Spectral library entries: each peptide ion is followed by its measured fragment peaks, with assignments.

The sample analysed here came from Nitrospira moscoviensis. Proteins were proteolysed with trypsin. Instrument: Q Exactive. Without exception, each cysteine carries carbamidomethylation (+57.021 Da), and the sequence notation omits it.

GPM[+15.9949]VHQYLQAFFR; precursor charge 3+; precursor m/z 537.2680
120.0804/41[F immonium] 127.0863/12[a2] 129.1012/4
130.0852/3 136.0752/21[Y immonium] 147.1119/5
149.0441/9 155.0809/7[b2] 158.0911/4[y1-NH3]
167.0546/34 168.0555/6 169.0508/3
175.1183/18[y1] 199.1792/16 223.0623/9
225.0421/4 227.1740/14 233.1624/3
237.1341/3 239.0938/11 249.1594/3
266.1243/5 267.1479/3 278.1376/3
281.0506/5 282.0500/3 299.0603/100
301.0581/21 305.1582/7[y2-NH3] 322.1848/9[y2]
325.6735/4 333.6537/6[b6++] 344.9749/11
359.0258/10 360.0266/11 360.6770/3
367.6868/3 372.6761/3 374.2227/6
383.1858/3 392.6762/4 401.1873/16[b4]
415.0349/12 416.0348/25 452.2296/4[y3-NH3]
457.7303/3 469.2518/12[y3] 481.2239/3[int(PM[+15.9949]VH)]
510.2491/4 524.2690/3 540.2904/29[y4]
639.3000/5 650.3426/5 651.3227/16[y5-NH3]
666.3047/5[b6] 668.3487/29[y5] 747.4377/9
752.3760/3 765.3701/4[b7-CH4SO] 781.4312/9[y6]
829.3677/5[b7] 846.5032/4 944.4845/6
1072.5538/3[y8]
Estimated confidence: 99%